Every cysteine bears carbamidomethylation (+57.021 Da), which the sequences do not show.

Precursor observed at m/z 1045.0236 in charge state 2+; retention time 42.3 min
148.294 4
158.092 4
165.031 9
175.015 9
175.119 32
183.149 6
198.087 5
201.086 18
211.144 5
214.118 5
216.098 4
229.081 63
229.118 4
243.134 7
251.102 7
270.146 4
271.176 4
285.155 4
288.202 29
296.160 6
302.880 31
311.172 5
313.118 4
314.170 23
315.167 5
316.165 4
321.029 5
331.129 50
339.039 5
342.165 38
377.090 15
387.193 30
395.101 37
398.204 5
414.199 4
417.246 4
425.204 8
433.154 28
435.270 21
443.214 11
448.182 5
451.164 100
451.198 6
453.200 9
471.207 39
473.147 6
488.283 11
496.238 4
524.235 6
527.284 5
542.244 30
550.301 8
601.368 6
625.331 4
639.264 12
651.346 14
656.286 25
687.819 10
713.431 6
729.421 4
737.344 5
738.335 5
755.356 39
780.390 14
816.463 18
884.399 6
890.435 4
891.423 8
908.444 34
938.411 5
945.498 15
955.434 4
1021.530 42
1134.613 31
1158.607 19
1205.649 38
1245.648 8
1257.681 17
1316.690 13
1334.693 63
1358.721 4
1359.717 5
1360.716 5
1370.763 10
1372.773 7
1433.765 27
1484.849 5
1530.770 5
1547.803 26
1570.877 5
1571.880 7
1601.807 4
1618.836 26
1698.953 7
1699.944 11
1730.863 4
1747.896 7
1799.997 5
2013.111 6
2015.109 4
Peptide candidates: {"(+26)-SDLEANVEALIQETDFLR": "likely, 75%"}
Measured neutral mass: 2088.033 Da
Explained peaks: y_1 (175.12), y_2 (288.20), y_3 (435.27), y_4 (550.30), y_5 (651.35), y_6 (780.39), y_7 (908.44), y_8 (1021.53), y_9 (1134.61), y_10 (1205.65), y_11 (1334.69), y_12 (1433.77), y_13 (1547.80), y_14 (1618.84), y_15 (1747.90), b_2 (229.08), b_3 (342.17), b_4 (471.21), b_5 (542.24), b_6 (656.29), b_7 (755.36), b_8 (884.40), b_9 (955.43), y_1-NH3 (158.09), y_2-NH3 (271.18), y_7-H2O (890.44), y_7-NH3 (891.42), y_11-H2O (1316.69), y_13-NH3 (1530.77), y_14-NH3 (1601.81), y_15-NH3 (1730.86), b_4-H2O (453.20), b_5-H2O (524.24), b_6-NH3 (639.26), b_7-H2O (737.34), b_7-NH3 (738.34), b_9-NH3 (938.41), a_2 (201.09), a_3 (314.17), a_4 (443.21), NV internal (214.12), DL internal (229.12), LE internal (243.13), ANV internal (285.16), EANV internal (414.20)

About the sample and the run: The sample is from Mus musculus. Heart lysates in RIPA buffer immunoprecipitated with anti-DBT, anti-MCCA or IgG on protein G beads; tryptic peptides analysed label-free by nanoLC C18 on Q Exactive HF, positive ESI, data-dependent acquisition. Experimental condition: treatment: anti-MCCA antibody pull-down. The digestion used trypsin. Acquired with HCD fragmentation.